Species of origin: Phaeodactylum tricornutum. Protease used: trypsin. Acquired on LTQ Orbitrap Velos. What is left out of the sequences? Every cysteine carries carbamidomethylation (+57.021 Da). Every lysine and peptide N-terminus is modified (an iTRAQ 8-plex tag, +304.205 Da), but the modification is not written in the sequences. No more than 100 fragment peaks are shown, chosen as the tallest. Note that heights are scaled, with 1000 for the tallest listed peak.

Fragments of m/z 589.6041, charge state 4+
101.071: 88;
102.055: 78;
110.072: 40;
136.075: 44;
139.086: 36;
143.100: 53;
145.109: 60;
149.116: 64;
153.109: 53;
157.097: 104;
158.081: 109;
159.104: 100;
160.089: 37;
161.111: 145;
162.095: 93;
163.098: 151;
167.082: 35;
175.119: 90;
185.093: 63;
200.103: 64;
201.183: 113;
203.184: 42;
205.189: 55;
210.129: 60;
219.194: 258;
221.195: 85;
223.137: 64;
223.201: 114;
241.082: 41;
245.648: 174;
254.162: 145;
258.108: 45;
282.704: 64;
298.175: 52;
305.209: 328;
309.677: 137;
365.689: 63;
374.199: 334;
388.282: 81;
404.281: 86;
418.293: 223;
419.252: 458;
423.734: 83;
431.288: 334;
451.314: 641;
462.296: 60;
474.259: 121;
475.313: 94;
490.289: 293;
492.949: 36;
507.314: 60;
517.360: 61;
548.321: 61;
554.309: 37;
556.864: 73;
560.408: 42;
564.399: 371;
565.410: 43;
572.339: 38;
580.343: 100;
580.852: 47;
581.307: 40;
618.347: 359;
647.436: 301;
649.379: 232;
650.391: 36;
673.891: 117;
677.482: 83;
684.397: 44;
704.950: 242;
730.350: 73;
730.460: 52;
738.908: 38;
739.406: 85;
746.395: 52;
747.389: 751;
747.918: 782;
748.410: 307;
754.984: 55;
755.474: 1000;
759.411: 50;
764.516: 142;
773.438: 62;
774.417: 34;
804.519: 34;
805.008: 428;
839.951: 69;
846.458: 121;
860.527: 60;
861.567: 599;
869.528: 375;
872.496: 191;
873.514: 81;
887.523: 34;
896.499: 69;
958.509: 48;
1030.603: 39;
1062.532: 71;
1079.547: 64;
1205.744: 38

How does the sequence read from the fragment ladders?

Precursor m/z = 589.6041, charge = 4+, neutral mass = 2354.387 Da.

Take water plus a proton (19.018) as the start and read the y series from the C-terminus:
y1 451.314: +432.296 = K(+304.21)
y2 564.399: +113.085 = L/I
y3 677.482: +113.083 = L/I
y4 764.516: +87.034 = S
y5 861.567: +97.051 = P
What is left from the last y ion to MH+: 1493.83 = a gap (residues unknown)

b ions: N-terminus first, starting mass one proton (1.007):
b1 419.252: +418.245 = N with the terminal +304.21
b2 490.289: +71.037 = A
b3 618.347: +128.058 = Q
b4 747.389: +129.042 = E
b5 846.458: +99.069 = V
b7 1062.532: +216.074 = tentatively D + T, or E + S, order unknown

Joining the ladders at b 1062.532 and y 861.567: 432.30 = K(+304.21)

The steps fix NAQEV(216.074 Da)KPSLLK, where a mass stands for residues that they leave open. I and L are not distinguished.

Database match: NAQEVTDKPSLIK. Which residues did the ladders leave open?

The gap of 216.074 is TD, calculated 216.075.
The whole peptide comes to 2354.394 Da, against 2354.387 measured.

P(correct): 0.99
Identified fragments: y8++ at 755.474 | b8++ at 747.918 | b4 at 747.389 | y1 at 451.314 | y5 at 861.567 | b1 at 419.252 | y9++ at 805.008 | y10++ at 869.528 | y2 at 564.399 | b3 at 618.347 | y5++ at 431.288 | intact tag at 305.209 | y6++ at 647.436 | b2 at 490.289 | y7++ at 704.950 | int(TDK) at 649.379 | y4 at 764.516 | b5 at 846.458 | int(PS-CO) at 157.097 | imm. Q at 101.071 | b8-NH3++ at 739.406 | y3 at 677.482 | imm. E at 102.055 | b7 at 1062.532 | b11++ at 896.499 | b10++ at 839.951 | y2++ at 282.704 | int(AQ) at 200.103 | int(PS) at 185.093 | a2 at 462.296 | y10-H2O++ at 860.527 | int(PSL) at 298.175 | int(QE) at 258.108 | b8-H2O++ at 738.908 | int(PS-H2O) at 167.082